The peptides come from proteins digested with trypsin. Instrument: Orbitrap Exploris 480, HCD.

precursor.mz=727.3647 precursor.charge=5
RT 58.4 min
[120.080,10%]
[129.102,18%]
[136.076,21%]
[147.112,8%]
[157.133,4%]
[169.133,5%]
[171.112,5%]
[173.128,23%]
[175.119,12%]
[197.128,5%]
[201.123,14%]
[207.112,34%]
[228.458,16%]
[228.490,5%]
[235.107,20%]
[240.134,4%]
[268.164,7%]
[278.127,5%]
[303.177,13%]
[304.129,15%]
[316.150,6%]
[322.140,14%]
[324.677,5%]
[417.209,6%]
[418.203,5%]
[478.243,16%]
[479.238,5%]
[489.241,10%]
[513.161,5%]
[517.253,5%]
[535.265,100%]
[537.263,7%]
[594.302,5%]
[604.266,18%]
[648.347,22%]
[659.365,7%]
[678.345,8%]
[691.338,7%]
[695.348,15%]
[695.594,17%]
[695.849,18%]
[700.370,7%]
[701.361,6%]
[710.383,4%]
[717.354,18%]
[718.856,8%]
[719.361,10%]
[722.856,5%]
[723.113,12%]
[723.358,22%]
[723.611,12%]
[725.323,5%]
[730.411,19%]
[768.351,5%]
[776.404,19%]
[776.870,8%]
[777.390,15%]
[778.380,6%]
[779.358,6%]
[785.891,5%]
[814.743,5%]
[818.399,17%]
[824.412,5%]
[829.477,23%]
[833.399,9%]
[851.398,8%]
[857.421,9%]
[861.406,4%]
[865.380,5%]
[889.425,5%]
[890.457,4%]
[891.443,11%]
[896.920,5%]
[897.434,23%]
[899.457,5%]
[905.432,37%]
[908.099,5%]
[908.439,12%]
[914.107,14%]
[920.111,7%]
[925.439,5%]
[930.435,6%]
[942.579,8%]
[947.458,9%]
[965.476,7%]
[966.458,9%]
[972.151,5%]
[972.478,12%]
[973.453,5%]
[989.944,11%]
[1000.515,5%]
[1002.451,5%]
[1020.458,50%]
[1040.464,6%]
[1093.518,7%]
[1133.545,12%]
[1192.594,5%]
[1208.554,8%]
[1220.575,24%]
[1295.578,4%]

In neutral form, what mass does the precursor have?
Evaluating 5 × (m/z − 1.00728) gives 3631.787 Da.

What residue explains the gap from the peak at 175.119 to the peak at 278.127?
The spacing comes out at 103.008. That corresponds to cysteine (C), residue mass 103.009.

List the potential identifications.
SLQHQEQLEDSKELQPVVSHQETSVGALGSLCR (99%)

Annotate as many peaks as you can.
535.265 y5, 897.434 b15++, 173.128 a2, 648.347 y6, 776.404 y8, 478.243 y4, 304.129 internal SLC, 201.123 b2, 972.478 b26+++ iso1, 175.119 y1, 947.458 b8-NH3, 833.399 b14++, 857.421 b22+++, 1208.554 b10, 776.870 b13++, 851.398 b7, 1093.518 b9, 920.111 b24+++, 517.253 y5-H2O, 1192.594 y12, 972.151 b26+++, 278.127 y2, 324.677 y6++, 824.412 b14-H2O++, 768.351 b13-NH3++, 594.302 b5, 1295.578 b11, 890.457 y25+++
Likely co-fragmented peptide: SFSLDSTIDADQR (2+), giving 235.107 b2, 303.177 y2, 322.140 b3, 418.203 y3, 489.241 y4, 604.266 y5, 717.354 y6, 818.399 y7, 905.432 y8, 1020.458 y9, 1133.545 y10, 1220.575 y11